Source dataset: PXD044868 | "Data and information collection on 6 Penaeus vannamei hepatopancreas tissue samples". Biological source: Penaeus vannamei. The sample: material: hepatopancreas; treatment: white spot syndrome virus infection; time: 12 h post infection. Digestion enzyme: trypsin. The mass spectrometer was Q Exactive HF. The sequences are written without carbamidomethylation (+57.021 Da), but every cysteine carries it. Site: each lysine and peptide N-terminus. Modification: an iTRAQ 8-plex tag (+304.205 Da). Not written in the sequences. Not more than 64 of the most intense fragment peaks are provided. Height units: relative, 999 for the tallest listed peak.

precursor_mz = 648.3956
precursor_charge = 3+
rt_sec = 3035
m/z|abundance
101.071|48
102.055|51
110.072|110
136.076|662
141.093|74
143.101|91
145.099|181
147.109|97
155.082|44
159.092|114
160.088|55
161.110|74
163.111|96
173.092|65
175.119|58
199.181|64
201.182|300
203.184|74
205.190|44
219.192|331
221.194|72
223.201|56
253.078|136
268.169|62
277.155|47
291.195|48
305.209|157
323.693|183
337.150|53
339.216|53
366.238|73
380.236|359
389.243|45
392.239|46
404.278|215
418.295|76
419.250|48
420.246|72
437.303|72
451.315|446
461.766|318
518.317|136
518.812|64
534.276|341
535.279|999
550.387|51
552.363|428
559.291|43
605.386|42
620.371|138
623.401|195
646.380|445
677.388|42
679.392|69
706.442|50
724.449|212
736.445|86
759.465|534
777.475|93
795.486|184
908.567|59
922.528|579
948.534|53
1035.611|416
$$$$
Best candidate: VNQIYLIATATK
ID confidence: firm, 99%
Competing matches: none close
Precursor error: -3.2 ppm; Share of listed intensity explained: 48%; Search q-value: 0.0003; Residues the ladder does not order: none
Explained peaks:
- 451.315: y1
- 552.363: y2
- 623.401: y3
- 724.449: y4
- 795.486: y5
- 908.567: y6
- 404.278: b1
- 518.317: b2
- 646.380: b3
- 759.465: b4
- 922.528: b5
- 1035.611: b6
- 605.386: y3-H2O
- 706.442: y4-H2O
- 777.475: y5-H2O
- 389.243: y5-H2O(2+)
- 155.082: internal AT-H2O
- 173.092: internal AT
- 277.155: internal IY
- 101.071: immonium Q
- 136.076: immonium Y
- 305.209: tag ion